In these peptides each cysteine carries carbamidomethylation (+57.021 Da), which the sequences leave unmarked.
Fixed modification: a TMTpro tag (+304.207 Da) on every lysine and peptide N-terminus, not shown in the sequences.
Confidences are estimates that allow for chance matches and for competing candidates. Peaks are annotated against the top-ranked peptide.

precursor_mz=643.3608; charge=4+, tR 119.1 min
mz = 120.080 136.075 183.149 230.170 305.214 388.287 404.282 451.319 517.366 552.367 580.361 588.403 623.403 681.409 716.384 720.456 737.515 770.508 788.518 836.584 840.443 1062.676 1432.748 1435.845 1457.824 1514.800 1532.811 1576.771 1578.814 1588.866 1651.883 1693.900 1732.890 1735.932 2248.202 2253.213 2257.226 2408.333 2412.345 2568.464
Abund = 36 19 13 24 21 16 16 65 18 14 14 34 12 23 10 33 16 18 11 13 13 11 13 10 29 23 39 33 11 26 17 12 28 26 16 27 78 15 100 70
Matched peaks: 451.319 -> y1 | 580.361 -> y2 | 681.409 -> y3 | 716.384 -> y9 2+ | 404.282 -> b1 | 517.366 -> b2 | 588.403 -> b3 | 788.518 -> b5 | 1532.811 -> b11 | 770.508 -> b5-H2O | 1514.800 -> b11-H2O | 120.080 -> immonium F | 136.075 -> immonium Y | 305.214 -> tag ion
First choice: VLALSVETEYTFPLTEK with a sodium ion in place of a proton (+21.982 Da); the site is not settled
Posterior probability: 0.90
Source protein: Large ribosomal subunit protein uL10 (Rplp0, P14869) | Organism: Mus musculus | Precursor neutral mass: 2569.414 Da

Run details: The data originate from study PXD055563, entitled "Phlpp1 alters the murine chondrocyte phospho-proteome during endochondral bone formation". Organism(s): Mus musculus. Conditions of this sample: material: chondrocytes; extract: total protein (unenriched); fraction: 11. Proteins were cut into peptides with trypsin. Mass spectrometer used: Orbitrap Fusion Lumos.